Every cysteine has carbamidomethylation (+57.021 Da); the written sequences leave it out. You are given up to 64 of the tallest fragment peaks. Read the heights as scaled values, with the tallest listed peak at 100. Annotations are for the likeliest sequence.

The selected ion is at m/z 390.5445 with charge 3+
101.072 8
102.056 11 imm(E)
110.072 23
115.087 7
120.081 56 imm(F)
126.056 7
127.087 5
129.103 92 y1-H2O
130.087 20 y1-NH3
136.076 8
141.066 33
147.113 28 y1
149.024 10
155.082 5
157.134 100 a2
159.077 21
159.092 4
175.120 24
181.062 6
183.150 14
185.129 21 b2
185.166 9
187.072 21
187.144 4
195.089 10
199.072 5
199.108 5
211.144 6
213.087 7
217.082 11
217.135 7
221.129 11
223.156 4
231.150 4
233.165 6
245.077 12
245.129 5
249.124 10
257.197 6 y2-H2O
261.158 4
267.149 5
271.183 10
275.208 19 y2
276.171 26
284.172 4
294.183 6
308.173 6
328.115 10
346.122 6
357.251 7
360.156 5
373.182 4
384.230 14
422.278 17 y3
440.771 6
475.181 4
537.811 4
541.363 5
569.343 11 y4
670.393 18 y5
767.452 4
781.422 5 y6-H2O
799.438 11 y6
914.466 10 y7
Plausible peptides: {"ALADETFFKK": "high"}
Theoretical neutral mass: 1168.6128 Da
Precursor error: -1.0 ppm
Explained intensity: 49%
Bond coverage: 8 of 9
Precursor neutral mass: 1168.612 Da
Order taken from the database: A1-L2

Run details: Taxon: Neurospora crassa. The sample: strain: FGSC 2489; genotype: wild type; medium: Vogel's salts, pre-grown on 2% sucrose; treatment: cellobiose; dose: 0.5%; time: 2 minute. Protease for the digest: trypsin. Instrument of acquisition: Q Exactive.